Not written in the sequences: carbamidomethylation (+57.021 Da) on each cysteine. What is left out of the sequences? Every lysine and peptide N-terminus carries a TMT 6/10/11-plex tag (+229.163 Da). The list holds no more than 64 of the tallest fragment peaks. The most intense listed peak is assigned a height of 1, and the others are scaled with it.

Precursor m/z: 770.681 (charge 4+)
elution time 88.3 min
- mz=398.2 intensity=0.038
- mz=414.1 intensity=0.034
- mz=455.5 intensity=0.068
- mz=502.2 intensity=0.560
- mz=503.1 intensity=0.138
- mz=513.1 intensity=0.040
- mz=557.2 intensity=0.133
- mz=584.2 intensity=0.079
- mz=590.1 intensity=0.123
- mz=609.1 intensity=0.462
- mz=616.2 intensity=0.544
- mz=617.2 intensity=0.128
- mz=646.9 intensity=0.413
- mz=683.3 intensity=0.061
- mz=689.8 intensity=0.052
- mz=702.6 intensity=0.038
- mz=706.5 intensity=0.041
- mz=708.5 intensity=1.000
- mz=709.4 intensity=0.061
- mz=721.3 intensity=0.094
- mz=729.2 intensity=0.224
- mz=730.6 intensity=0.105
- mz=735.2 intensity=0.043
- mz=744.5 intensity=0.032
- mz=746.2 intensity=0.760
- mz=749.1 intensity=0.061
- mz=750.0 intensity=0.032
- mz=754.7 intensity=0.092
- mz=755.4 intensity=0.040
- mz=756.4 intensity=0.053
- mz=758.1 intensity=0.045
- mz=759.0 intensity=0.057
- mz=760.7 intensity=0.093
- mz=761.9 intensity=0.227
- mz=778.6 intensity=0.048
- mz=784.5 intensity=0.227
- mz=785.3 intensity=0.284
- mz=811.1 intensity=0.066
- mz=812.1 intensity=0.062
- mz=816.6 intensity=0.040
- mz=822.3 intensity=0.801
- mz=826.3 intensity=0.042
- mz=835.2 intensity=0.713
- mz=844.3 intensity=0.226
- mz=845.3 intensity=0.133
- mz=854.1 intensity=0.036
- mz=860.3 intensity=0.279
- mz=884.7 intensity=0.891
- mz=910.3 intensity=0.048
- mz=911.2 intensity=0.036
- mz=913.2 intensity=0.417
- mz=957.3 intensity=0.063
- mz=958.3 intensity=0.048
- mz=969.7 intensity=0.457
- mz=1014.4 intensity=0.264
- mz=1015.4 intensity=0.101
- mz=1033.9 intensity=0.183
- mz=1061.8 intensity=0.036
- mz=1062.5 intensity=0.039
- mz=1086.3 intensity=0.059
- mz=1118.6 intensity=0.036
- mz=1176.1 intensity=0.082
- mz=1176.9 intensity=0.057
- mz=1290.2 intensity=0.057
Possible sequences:
  KLSQPAEEDLVVGLQGLDLNPETR | 99%
Share of listed intensity explained: 47% | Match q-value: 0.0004 | Protein: Protein deacetylase HDAC6 (Hdac6, Q9Z2V5) | Observed mass: 3078.695 Da
Matched peaks:
| m/z | ion |
|---|---|
| 502.2 | y4 |
| 616.2 | y5 |
| 844.3 | y7 |
| 957.3 | y8 |
| 1014.4 | y9 |
| 706.5 | y13^2 |
| 785.3 | b10^2 |
| 835.2 | b11^2 |
| 884.7 | b12^2 |
| 913.2 | b13^2 |
| 969.7 | b14^2 |
| 1033.9 | b15^2 |
| 1118.6 | b17^2 |
| 1176.1 | b18^2 |
| 826.3 | y7-H2O |
| 729.2 | y6 or b9^2 |
| 503.1 | y4+i |
| 617.2 | y5+i |
| 845.3 | y7+i |
| 958.3 | y8+i |
| 1015.4 | y9+i |

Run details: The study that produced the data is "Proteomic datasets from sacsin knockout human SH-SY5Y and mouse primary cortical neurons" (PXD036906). Origin (species): Mus musculus. The digesting enzyme was trypsin. Tandem mass spectra were obtained by CID. Expect fragment mass errors of up to 0.5 m/z.